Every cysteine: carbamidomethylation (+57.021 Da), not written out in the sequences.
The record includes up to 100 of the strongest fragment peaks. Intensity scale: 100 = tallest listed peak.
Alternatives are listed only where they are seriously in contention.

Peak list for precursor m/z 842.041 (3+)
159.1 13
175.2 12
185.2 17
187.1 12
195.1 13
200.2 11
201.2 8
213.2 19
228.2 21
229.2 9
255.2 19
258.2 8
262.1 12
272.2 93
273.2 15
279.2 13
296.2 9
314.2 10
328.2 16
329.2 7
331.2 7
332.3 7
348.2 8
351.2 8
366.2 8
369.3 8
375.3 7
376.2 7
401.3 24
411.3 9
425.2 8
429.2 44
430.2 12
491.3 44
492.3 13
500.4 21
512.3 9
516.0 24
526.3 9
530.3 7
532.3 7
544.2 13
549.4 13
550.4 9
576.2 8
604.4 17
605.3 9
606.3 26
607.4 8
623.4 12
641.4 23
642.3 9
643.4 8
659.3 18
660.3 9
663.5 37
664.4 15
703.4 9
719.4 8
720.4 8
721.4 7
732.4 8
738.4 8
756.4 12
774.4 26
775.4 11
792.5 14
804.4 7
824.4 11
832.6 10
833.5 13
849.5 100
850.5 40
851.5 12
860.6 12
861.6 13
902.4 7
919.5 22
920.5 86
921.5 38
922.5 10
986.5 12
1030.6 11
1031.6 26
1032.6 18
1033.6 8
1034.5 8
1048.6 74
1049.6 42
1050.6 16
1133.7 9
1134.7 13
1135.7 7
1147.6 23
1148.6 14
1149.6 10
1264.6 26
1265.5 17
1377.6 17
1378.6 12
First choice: ETDPSEDPDYDLVQAGEYVEPR
Reliability: 99%
Not ruled out: -
Modified residues: none; Explained intensity: 55%; Backbone bonds with an ion: 15 of 21; Observed mass: 2523.101 Da; Residues whose order the peaks leave open: E1-S5, P8-D9, Y10-D11
Fragment annotation: 175.2: y1 | 272.2: y2 | 401.3: y3 | 500.4: y4 | 663.5: y5 | 792.5: y6 | 849.5: y7 | 920.5: y8 | 1048.6: y9 | 1147.6: y10 | 530.3: b5 | 659.3: b6 | 774.4: b7 | 986.5: b9 | 1264.6: b11 | 1377.6: b12 | 255.2: y2-17 | 902.4: y8-18 | 1030.6: y9-18 | 1031.6: y9-17 | 328.2: b3-18 | 512.3: b5-18 | 641.4: b6-18 | 425.2: b4-18 or y7^2 | 642.3: b6-18 13C | 660.3: b6 13C | 664.4: y5 13C | 775.4: b7 13C | 850.5: y7 13C | 921.5: y8 13C | 1032.6: y9-17 13C | 1049.6: y9 13C | 1148.6: y10 13C | 1265.5: b11 13C | 1378.6: b12 13C

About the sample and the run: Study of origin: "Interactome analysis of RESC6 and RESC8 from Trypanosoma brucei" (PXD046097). Derived from Trypanosoma brucei. Recorded for this sample: strain: procyclic form 29-13; material: mitochondrial extract; extract: streptavidin pulldown of biotinylated proteins; genotype: RESC8-TurboID, RESC14 RNAi. The proteins were cleaved with trypsin. For these measurements the instrument was Orbitrap Fusion Lumos and fragmentation was done by HCD. The fragment scans are low resolution (about ±0.5 m/z).